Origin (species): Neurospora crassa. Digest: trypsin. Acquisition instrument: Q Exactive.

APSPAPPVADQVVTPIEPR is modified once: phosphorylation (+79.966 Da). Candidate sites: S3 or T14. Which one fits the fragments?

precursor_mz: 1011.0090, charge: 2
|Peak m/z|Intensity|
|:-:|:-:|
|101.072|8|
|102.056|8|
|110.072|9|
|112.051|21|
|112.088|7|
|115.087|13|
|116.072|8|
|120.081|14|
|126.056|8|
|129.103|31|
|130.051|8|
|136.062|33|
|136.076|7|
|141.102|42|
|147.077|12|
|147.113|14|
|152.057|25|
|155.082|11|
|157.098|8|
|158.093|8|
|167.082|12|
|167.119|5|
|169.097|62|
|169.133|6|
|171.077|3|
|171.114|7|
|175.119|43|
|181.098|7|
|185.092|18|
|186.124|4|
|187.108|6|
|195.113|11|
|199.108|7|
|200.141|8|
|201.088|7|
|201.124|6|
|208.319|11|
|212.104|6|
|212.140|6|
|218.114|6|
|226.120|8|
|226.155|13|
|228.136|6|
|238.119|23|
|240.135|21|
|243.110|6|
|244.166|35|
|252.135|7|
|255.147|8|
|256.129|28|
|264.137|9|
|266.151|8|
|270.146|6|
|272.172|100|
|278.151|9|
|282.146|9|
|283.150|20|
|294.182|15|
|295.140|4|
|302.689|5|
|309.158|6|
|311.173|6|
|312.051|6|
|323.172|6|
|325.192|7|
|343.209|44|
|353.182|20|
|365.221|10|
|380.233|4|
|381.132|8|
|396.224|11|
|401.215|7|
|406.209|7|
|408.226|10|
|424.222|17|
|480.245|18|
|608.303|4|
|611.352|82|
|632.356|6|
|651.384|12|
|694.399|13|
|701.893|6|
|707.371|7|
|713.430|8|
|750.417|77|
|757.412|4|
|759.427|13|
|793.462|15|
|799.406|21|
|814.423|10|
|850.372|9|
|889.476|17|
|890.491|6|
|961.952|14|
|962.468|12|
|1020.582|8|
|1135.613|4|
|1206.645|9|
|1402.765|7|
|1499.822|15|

T14 is the modified position, so the peptide reads APSPAPPVADQVVT[Phospho]PIEPR. The evidence from b3 at 256.129, b4 at 353.182 and y14²⁺ at 799.406 fits T14 and not S3.

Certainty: 99%
Matched peaks: 101.072 [imm. Q], 102.056 [imm. E], 112.088 [imm. R-NH3], 141.102 [a2], 157.098 [internal PS-CO], 158.093 [y1-NH3], 167.082 [internal PS-H2O], 167.119 [internal PP-CO], 169.097 [b2], 171.114 [internal VA], 175.119 [y1], 185.092 [internal PS], 195.113 [internal PP], 228.136 [a3], 238.119 [b3-H2O], 255.147 [y2-NH3], 256.129 [b3], 264.137 [internal PSP-H2O], 266.151 [internal PAP], 272.172 [y2], 282.146 [internal PSP], 294.182 [internal PPV], 353.182 [b4], 365.221 [internal APPV], 396.224 [a5], 401.215 [y3], 406.209 [b5-H2O], 424.222 [b5], 480.245 [internal PPVAD], 608.303 [internal PPVADQ], 611.352 [y5], 701.893 [y13-H3PO4²⁺], 750.417 [y14-H3PO4²⁺], 793.462 [y7-H3PO4], 799.406 [y14²⁺], 1020.582 [y9-H3PO4], 1135.613 [y10-H3PO4], 1206.645 [y11-H3PO4], 1402.765 [y13-H3PO4], 1499.822 [y14-H3PO4]